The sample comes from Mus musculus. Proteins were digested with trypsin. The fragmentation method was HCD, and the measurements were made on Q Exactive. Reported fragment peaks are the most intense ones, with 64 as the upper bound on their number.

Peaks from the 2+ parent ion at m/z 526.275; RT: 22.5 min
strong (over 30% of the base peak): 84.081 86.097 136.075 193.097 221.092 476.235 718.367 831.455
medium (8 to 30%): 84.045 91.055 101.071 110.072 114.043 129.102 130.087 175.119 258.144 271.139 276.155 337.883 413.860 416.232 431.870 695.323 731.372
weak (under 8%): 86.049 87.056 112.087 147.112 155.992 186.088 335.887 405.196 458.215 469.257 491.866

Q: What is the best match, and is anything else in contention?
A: GYIK(+114.04)AEEK
Posterior probability: 99%

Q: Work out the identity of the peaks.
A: 86.097 imm L/I, 84.081 imm K-NH3, 193.097 a(2), 718.367 y(5), 136.075 imm Y, 831.455 y(6), 476.235 y(4), 221.092 b(2), 416.232 y(6) 2+, 129.102 y(1)-H2O, 276.155 y(2), 84.045 imm E-H2O, 130.087 y(1)-NH3, 258.144 y(2)-H2O, 147.112 y(1), 405.196 y(3)

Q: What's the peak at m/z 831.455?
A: The signal at m/z 831.455 is annotated y(6): the last 6 residues (IKAEEK), charge 1+.

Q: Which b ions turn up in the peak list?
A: b2.

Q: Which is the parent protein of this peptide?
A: Sorting nexin-27 (Snx27, Q3UHD6), residues 389 to 396.